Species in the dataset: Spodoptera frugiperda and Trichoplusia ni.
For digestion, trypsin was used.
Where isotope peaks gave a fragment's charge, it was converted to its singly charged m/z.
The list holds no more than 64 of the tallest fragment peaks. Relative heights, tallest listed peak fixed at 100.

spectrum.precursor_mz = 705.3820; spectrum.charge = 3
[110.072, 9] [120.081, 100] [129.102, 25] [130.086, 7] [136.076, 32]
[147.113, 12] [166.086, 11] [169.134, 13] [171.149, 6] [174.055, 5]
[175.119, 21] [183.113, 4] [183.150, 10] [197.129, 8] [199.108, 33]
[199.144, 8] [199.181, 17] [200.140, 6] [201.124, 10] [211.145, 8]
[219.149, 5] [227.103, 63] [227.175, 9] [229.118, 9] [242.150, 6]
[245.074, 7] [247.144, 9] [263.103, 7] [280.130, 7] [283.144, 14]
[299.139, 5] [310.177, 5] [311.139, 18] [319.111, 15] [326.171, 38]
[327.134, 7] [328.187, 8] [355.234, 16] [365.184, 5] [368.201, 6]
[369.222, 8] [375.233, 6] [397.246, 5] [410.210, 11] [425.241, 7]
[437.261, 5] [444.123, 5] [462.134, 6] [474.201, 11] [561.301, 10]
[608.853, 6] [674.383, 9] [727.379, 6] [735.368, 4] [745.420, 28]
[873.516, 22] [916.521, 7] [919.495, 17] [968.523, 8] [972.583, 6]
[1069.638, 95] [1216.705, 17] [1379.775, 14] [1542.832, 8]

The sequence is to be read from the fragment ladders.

The precursor appears at m/z 705.3820 with charge 3+; its neutral mass is 2113.124 Da.

Here is the y series, read from the C-terminus and starting from water plus a proton (19.018):
y1 175.119: +156.101 = R
y3 375.233: +200.114 = a gap that could be L/I + S, or T + V
y(n) 561.301: +186.068 = a gap that could be W, or A + D, or E + G
y(n) 674.383: +113.082 = L/I
y(n) 745.420: +71.037 = A
y(n) 873.516: +128.096 = K
y(n) 972.583: +99.067 = V
y(n) 1069.638: +97.055 = P
y(n) 1216.705: +147.067 = F
y(n) 1379.775: +163.070 = Y
y(n) 1542.832: +163.057 = Y
From the end of the y ladder to the whole peptide (MH+): 571.30 = a gap that this step does not resolve

Here is the b series, read from the N-terminus and starting from a proton (1.007):
b2 227.103: +226.096 = a gap that could be E + P
b3 326.171: +99.068 = V
b4 425.241: +99.070 = V
b6 735.368: +310.127 = a gap that could be F + Y

b 425.241 plus y 1542.832 differs from the neutral mass plus two protons by 147.07 = F

These singly charged ions give only part of the sequence: (226.096 Da)VVFYYFPVKAL(186.068 Da)(200.114 Da)R. I and L are not distinguished.

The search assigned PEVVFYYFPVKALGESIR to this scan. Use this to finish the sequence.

226.096 Da is PE, whose residues add up to 226.095.
186.068 Da is GE, whose residues add up to 186.064.
200.114 Da is SI, whose residues add up to 200.116.
Calculated mass 2113.125 Da; observed 2113.124 Da.

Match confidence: almost certain
Ion assignments: F immonium = 120.081, Y immonium = 136.076, PV-CO internal = 169.134, VV-CO internal = 171.149, y(1) = 175.119, SI-H2O internal = 183.113, PV internal = 197.129, a(2) = 199.108, VV internal = 199.144, KA internal = 200.140, SI internal = 201.124, VF-CO internal = 219.149, b(2) = 227.103, EV internal = 229.118, ALG internal = 242.150, VF internal = 247.144, FY-CO internal = 283.144, YY-CO internal = 299.139, EVV-H2O internal = 310.177, FY internal = 311.139, b(3) = 326.171, YY internal = 327.134, EVV internal = 328.187, y(3) = 375.233, a(4) = 397.246, VFY internal = 410.210, b(4) = 425.241, y(8)^2 = 437.261, FYY internal = 474.201, y(5) = 561.301, y(11)^2 = 608.853, y(6) = 674.383, b(6) = 735.368, y(7) = 745.420, y(8) = 873.516, y(9) = 972.583, y(10) = 1069.638, y(11) = 1216.705, y(12) = 1379.775, y(13) = 1542.832